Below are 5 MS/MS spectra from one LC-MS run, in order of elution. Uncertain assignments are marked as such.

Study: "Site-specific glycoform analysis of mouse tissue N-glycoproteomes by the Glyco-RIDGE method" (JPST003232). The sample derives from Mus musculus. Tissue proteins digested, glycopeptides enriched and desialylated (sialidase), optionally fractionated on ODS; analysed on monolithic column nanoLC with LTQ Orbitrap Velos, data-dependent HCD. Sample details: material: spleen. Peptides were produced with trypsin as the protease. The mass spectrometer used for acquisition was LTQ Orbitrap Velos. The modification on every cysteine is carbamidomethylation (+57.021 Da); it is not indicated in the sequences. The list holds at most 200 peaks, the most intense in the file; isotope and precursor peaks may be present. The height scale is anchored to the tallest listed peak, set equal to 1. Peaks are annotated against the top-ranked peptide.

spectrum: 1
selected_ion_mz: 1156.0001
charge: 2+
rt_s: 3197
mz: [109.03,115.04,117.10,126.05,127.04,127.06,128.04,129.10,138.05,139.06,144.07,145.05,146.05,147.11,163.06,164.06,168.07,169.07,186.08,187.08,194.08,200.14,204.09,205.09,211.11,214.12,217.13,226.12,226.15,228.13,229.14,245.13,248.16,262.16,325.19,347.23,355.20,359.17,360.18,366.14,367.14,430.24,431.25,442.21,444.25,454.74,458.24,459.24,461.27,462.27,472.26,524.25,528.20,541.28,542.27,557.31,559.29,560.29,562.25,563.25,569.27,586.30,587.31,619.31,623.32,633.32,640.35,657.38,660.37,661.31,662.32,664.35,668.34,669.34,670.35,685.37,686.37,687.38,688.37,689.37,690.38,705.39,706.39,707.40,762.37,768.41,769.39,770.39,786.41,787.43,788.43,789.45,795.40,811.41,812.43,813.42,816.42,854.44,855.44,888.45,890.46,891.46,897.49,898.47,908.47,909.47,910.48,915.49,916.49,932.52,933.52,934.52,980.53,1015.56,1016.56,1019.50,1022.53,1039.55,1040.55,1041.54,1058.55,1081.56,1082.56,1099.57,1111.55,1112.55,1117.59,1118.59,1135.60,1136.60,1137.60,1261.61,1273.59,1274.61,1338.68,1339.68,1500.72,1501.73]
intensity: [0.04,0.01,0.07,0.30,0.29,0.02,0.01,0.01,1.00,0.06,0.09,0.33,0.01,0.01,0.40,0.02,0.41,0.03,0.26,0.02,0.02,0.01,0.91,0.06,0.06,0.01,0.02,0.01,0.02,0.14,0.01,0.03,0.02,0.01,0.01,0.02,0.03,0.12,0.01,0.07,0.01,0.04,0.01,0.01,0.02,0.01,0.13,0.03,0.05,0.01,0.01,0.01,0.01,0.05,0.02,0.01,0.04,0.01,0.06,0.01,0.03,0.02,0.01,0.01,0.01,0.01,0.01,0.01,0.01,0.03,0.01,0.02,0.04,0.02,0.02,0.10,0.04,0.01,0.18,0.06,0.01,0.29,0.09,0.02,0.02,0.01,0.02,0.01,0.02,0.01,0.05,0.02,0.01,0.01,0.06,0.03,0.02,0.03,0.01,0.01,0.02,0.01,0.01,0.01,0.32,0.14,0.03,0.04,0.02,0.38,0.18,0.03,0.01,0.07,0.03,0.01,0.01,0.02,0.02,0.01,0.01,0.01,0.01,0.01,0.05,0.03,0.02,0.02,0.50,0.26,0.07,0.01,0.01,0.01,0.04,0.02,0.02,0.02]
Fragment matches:
- y1 +K, 147.11
- y2 +T, 248.16
- y3 +V, 347.23
- y4 +N, 461.27
- y6 +PF, 705.39
- b2 +VQ, 228.13
- b3 +P, 325.19
- b5 +FN, 586.30
- b6 +V, 685.37
- b7 +T, 786.41
- y1-H2O, 129.10
- y4-NH3, 444.25
- y6-H2O, 687.38
- y6-NH3, 688.37
- y7-NH3, 816.42
- b2-NH3, 211.11
- b5-NH3, 569.27
- b6-NH3, 668.34
- b7-H2O, 768.41
- b7-NH3, 769.39
- a2, 200.14
- HexNAc fragment, 138.05
- HexNAc fragment, 144.07
- HexNAc-2H2O, 168.07
- HexNAc-H2O, 186.08
- HexNAc, 204.09
- HexHexNAc, 366.14
- Y0, 932.52
- Y1, 1135.60
- Y2, 1338.68
- Y3, 1500.72
- internal NV, 214.12
- internal PF-CO, 217.13
- internal QP, 226.12
- internal PF, 245.13
- internal PFN, 359.17
- internal PFNV, 458.24
- internal PFNVT, 559.29
- HexNAc fragment 13C, 139.06
- HexNAc-2H2O 13C, 169.07
- HexNAc-H2O 13C, 187.08
- HexNAc 13C, 205.09
- b2 13C, 229.14
- internal PFN 13C, 360.18
- HexHexNAc 13C, 367.14
- internal PFNV 13C, 459.24
- y4 13C, 462.27
- b6-NH3 13C, 669.34
- b6 13C, 686.37
- y6-NH3 13C, 689.37
- y6 13C, 706.39
- y6 13C2, 707.40
- b7-NH3 13C, 770.39
- Y0 13C, 933.52
- Y0 13C2, 934.52
- Y1 13C, 1136.60
- Y1 13C2, 1137.60
- Y2 13C, 1339.68
- Y3 13C, 1501.73
Peptide: VQPFN[+1378.4757]VTK
Confidence: 90%
Competing matches: none
Elemental formula: C95H155N13O52 | Calculated mass: 2309.9884 Da | Precursor mass error: -1.2 ppm | Order taken from the database: V1-Q2

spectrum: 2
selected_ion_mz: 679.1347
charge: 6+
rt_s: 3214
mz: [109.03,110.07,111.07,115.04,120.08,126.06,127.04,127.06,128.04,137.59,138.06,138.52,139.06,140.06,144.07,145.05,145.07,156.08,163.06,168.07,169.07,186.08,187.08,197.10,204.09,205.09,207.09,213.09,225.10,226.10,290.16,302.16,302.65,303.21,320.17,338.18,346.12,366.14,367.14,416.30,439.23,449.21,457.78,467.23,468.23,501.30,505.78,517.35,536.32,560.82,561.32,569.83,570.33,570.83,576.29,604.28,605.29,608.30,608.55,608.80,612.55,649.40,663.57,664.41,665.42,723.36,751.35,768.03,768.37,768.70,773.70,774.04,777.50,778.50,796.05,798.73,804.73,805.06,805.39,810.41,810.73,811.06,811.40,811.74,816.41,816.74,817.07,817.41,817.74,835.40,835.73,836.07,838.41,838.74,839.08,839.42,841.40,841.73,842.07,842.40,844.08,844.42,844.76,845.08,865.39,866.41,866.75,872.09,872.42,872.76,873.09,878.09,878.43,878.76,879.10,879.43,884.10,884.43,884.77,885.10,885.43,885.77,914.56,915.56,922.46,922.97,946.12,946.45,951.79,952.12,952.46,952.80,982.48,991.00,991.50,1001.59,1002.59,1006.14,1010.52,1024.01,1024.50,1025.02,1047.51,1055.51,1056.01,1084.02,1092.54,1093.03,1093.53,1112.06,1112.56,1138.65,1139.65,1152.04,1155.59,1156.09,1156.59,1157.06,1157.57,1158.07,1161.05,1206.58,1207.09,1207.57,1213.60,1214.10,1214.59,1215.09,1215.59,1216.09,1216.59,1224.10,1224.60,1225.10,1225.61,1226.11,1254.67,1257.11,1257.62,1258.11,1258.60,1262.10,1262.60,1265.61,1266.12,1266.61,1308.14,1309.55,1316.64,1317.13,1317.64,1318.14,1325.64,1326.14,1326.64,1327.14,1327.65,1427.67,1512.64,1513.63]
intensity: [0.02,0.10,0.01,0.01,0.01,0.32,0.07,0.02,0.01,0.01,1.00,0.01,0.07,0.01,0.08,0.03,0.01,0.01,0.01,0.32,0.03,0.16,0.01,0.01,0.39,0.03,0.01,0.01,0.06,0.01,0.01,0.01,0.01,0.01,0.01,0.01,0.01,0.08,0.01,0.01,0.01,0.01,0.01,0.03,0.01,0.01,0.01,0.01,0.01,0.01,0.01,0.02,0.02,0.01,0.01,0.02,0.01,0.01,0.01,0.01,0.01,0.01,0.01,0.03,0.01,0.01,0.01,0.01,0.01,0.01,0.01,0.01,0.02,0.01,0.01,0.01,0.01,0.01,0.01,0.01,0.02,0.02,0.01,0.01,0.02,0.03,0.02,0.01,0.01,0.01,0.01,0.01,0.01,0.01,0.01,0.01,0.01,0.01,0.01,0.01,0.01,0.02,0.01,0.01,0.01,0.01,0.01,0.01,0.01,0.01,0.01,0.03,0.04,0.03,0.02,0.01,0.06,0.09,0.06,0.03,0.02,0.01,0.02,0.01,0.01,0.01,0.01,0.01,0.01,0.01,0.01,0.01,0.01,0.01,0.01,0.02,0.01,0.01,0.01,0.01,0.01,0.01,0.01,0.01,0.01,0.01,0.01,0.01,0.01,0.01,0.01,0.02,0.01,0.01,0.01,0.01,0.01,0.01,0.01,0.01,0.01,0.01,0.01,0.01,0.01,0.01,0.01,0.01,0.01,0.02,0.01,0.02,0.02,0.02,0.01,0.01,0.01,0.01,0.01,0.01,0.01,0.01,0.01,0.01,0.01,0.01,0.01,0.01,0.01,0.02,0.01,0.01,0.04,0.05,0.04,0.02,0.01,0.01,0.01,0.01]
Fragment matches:
- y4, 517.35
- y5 +F, 664.41
- y6 +L, 777.50
- y7 +H, 914.56
- y8 +S, 1001.59
- y9 +H, 1138.65
- y9++, 569.83
- b2 +HS, 225.10
- b3 +I, 338.18
- b4 +E, 467.23
- b5 +H, 604.28
- a4, 439.23
- a5, 576.29
- HexNAc fragment, 138.06
- HexNAc fragment, 144.07
- HexNAc-2H2O, 168.07
- HexNAc-H2O, 186.08
- HexNAc, 204.09
- HexHexNAc, 366.14
- Y0+++, 816.41
- Y1+++, 884.10
- Y0++, 1224.10
- Y1++, 1325.64
- immonium H, 110.07
- immonium H 13C, 111.07
- HexNAc fragment 13C, 139.06
- HexNAc fragment 13C2, 140.06
- HexNAc fragment 13C, 145.07
- HexNAc-2H2O 13C, 169.07
- HexNAc-H2O 13C, 187.08
- HexNAc 13C, 205.09
- b2 13C, 226.10
- HexHexNAc 13C, 367.14
- b4 13C, 468.23
- y9++ 13C, 570.33
- y9++ 13C2, 570.83
- b5 13C, 605.29
- y5 13C, 665.42
- y6 13C, 778.50
- Y0+++ 13C, 816.74
- Y0+++ 13C2, 817.07
- Y0+++ 13C3, 817.41
- Y1+++ 13C, 884.43
- Y1+++ 13C2, 884.77
- Y1+++ 13C3, 885.10
- y7 13C, 915.56
- y8 13C, 1002.59
- y9 13C, 1139.65
- Y0++ 13C, 1224.60
- Y0++ 13C2, 1225.10
- Y0++ 13C3, 1225.61
- Y1++ 13C, 1326.14
- Y1++ 13C2, 1326.64
- Y1++ 13C3, 1327.14
Peptide: HSIEHFNN[+1622.5816]NTDHSHLFTLRK
Confidence: 90%
Competing matches: none
Elemental formula: C169H261N39O77 | Calculated mass: 4068.7707 Da | Precursor mass error: -1.5 ppm | Order taken from the database: H1-S2, F6-D11, T17-K20

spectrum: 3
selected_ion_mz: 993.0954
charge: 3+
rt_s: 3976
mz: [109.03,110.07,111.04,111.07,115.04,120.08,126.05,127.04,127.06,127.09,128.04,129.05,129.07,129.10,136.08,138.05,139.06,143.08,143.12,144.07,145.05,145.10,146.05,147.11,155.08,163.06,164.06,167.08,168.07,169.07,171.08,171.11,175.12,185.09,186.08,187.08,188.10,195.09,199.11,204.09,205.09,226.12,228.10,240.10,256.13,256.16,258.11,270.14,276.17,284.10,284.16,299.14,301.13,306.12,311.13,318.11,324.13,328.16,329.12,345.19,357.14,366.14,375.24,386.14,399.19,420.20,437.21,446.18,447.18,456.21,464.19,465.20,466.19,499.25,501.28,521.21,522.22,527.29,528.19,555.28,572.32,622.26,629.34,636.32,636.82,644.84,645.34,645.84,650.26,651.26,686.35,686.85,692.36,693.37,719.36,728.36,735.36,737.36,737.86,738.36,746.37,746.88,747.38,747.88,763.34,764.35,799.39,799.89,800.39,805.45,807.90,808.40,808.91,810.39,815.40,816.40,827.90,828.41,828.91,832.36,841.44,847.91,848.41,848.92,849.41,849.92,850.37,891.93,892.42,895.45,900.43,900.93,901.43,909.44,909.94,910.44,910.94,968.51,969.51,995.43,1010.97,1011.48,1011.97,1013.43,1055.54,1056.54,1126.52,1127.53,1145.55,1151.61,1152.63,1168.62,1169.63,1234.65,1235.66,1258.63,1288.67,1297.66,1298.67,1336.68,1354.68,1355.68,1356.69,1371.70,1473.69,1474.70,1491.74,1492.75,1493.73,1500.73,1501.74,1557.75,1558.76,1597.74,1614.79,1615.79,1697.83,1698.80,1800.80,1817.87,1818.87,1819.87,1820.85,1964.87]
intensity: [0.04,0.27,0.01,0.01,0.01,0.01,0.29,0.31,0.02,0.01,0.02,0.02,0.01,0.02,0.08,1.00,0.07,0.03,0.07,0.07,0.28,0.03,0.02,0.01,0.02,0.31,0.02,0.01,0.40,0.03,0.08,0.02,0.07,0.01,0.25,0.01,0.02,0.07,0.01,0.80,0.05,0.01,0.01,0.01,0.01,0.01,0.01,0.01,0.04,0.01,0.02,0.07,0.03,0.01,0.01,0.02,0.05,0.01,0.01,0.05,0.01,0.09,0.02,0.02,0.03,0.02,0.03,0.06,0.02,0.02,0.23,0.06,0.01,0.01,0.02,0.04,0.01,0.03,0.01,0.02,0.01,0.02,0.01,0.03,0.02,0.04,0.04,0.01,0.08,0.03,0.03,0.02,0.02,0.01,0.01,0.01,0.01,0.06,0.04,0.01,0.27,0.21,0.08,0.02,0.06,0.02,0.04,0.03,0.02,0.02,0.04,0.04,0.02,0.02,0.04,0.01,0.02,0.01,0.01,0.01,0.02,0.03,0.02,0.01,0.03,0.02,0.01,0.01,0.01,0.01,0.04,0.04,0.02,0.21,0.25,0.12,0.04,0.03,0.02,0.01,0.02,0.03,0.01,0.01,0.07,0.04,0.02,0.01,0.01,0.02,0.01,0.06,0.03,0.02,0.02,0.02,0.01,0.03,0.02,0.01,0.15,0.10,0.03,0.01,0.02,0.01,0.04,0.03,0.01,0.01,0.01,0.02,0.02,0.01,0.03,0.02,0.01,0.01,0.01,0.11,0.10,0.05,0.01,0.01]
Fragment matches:
- y1 +R, 175.12
- y2 +T, 276.17
- y3 +V, 375.24
- y10, 1151.61
- y11 +H, 1288.67
- y11++, 644.84
- b3 +YYH, 464.19
- b4 +G, 521.21
- b5 +E, 650.26
- b6 +L, 763.34
- b7 +S, 850.37
- b9 +YL, 1126.52
- y11-NH3++, 636.32
- b3-H2O, 446.18
- b7-H2O, 832.36
- a2, 299.14
- a5, 622.26
- HexNAc fragment, 138.05
- HexNAc fragment, 144.07
- HexNAc-2H2O, 168.07
- HexNAc-H2O, 186.08
- HexNAc, 204.09
- HexHexNAc, 366.14
- Y0++, 807.90
- Y1++, 909.44
- Y2++, 1010.97
- Y0, 1614.79
- Y1, 1817.87
- internal HG, 195.09
- internal YH, 301.13
- internal HGE-H2O, 306.12
- internal HGE, 324.13
- internal HGEL, 437.21
- immonium H, 110.07
- immonium Y, 136.08
- immonium H 13C, 111.07
- HexNAc fragment 13C, 139.06
- HexNAc-2H2O 13C, 169.07
- HexNAc-H2O 13C, 187.08
- HexNAc 13C, 205.09
- b3-H2O 13C, 447.18
- b3 13C, 465.20
- b4 13C, 522.22
- y11-NH3++ 13C, 636.82
- y11++ 13C, 645.34
- y11++ 13C2, 645.84
- b5 13C, 651.26
- b6 13C, 764.35
- Y0++ 13C, 808.40
- Y0++ 13C2, 808.91
- Y1++ 13C, 909.94
- Y1++ 13C2, 910.44
- Y1++ 13C3, 910.94
- Y2++ 13C, 1011.48
- b9 13C, 1127.53
- Y0 13C, 1615.79
- Y1 13C, 1818.87
- Y1 13C2, 1819.87
Peptide: YYHGELSYLNVTR, glycosylated (about 1362 Da of glycan, composition uncertain)
Confidence: 90%
Competing matches: none

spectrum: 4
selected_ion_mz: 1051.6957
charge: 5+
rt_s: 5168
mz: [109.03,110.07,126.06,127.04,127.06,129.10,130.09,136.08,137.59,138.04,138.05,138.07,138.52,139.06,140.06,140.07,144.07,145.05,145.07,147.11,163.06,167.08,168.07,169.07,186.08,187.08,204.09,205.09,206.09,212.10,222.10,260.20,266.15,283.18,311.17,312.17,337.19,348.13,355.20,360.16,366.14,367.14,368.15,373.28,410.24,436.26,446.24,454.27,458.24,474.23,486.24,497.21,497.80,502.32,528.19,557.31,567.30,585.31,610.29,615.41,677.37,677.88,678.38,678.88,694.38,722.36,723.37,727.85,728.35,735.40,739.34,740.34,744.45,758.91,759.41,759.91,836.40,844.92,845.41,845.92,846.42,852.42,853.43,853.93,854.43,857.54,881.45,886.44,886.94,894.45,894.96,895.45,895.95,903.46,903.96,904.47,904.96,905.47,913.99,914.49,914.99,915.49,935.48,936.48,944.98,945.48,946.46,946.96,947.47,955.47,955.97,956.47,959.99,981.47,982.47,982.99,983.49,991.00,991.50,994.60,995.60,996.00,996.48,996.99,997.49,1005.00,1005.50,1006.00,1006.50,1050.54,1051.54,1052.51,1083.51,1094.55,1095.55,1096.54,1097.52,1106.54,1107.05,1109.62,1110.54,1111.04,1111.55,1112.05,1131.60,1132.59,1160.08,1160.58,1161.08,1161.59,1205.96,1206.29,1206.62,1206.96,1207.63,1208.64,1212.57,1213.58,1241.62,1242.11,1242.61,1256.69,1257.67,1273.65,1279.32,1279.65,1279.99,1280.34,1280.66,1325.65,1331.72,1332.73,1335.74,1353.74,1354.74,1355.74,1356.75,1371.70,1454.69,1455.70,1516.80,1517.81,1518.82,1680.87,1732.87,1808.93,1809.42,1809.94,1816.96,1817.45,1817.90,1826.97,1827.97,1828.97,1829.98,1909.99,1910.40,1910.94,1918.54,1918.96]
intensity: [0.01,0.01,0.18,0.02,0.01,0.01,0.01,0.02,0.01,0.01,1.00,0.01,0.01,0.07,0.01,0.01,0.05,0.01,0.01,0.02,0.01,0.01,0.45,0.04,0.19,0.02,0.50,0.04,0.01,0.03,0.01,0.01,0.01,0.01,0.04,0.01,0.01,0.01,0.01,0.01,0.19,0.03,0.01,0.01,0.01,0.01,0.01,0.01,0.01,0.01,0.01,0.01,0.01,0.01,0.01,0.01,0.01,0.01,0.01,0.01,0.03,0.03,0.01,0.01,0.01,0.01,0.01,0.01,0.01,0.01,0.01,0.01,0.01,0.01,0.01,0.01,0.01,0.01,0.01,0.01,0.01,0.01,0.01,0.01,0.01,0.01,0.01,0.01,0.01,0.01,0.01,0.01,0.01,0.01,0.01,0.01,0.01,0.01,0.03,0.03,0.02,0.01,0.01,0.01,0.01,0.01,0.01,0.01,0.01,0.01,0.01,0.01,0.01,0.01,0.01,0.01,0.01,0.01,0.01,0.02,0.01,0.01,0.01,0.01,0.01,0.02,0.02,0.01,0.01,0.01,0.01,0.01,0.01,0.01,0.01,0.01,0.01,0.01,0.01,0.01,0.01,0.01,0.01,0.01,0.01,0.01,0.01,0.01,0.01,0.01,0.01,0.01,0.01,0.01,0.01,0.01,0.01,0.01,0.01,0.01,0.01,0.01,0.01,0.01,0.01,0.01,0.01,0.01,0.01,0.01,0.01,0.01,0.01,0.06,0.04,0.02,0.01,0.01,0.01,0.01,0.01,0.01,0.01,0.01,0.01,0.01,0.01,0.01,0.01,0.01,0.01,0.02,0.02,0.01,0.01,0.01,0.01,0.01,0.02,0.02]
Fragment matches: no ion series assigned
Peptide: no peptide assigned

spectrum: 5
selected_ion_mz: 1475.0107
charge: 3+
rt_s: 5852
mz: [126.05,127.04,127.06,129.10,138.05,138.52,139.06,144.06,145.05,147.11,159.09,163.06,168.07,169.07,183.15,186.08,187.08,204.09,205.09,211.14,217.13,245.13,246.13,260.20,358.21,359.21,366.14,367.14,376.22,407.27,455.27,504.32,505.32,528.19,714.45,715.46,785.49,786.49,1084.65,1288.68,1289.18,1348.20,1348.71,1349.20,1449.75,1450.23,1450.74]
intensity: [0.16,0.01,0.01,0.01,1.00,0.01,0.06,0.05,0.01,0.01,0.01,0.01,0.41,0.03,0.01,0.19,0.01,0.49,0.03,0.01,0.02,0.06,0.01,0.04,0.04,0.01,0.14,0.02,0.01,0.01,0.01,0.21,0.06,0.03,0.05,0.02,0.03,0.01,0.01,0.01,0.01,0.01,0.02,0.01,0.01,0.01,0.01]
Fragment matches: no ion series assigned
Peptide: no reliable match